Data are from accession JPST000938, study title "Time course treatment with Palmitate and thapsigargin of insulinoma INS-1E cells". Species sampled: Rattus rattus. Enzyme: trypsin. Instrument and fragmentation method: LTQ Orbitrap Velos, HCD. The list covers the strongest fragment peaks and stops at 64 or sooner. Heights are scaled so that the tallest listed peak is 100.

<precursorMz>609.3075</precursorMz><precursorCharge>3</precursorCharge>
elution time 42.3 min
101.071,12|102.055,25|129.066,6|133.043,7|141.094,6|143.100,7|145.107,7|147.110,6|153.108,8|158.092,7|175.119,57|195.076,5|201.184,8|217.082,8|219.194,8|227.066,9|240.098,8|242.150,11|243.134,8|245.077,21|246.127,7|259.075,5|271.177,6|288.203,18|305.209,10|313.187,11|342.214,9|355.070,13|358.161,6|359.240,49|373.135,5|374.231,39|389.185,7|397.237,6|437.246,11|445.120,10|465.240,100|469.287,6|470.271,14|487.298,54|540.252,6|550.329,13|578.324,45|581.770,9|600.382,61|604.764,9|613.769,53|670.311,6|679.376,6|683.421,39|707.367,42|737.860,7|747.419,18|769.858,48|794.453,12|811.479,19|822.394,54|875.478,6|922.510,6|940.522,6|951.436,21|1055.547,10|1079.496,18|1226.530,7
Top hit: [iTRAQ8plex]-C[Carbamidomethyl]LEDEQM[Oxidation]LQAIR
Est. probability: 0.99
PTMs: an iTRAQ 8-plex tag on the N-terminus, carbamidomethylation on C1 and oxidation on M7
Formula: C68[13C]7H128N21[15N]O26S2
Intensity explained: 73%
Observed mass: 1824.901 Da
Peak labels:
101.071,12 immonium Q|102.055,25 immonium E|129.066,6 ?|133.043,7 immonium C(cam)|141.094,6 ?|143.100,7 ?|145.107,7 ?|147.110,6 ?|153.108,8 ?|158.092,7 y1-NH3|175.119,57 y1|195.076,5 ?|201.184,8 ?|217.082,8 internal ED-CO|219.194,8 ?|227.066,9 internal ED-H2O|240.098,8 ?|242.150,11 internal LQ|243.134,8 internal LE|245.077,21 internal ED|246.127,7 ?|259.075,5 ?|271.177,6 y2-NH3|288.203,18 y2|305.209,10 whole tag|313.187,11 internal LQA|342.214,9 y3-NH3|355.070,13 ?|358.161,6 internal LED|359.240,49 y3|373.135,5 internal DEQ|374.231,39 ?|389.185,7 internal QM[Oxidation]L|397.237,6 ?|437.246,11 a1|445.120,10 ?|465.240,100 b1|469.287,6 y4-H2O|470.271,14 y4-NH3|487.298,54 y4|540.252,6 ?|550.329,13 a2|578.324,45 b2|581.770,9 ?|600.382,61 y5|604.764,9 ?|613.769,53 ?|670.311,6 ?|679.376,6 a3|683.421,39 y6-CH4SO|707.367,42 b3|737.860,7 ?|747.419,18 y6|769.858,48 ?|794.453,12 ?|811.479,19 y7-CH4SO|822.394,54 b4|875.478,6 y7|922.510,6 ?|940.522,6 y8-CH4SO|951.436,21 b5|1055.547,10 y9-CH4SO|1079.496,18 b6|1226.530,7 b7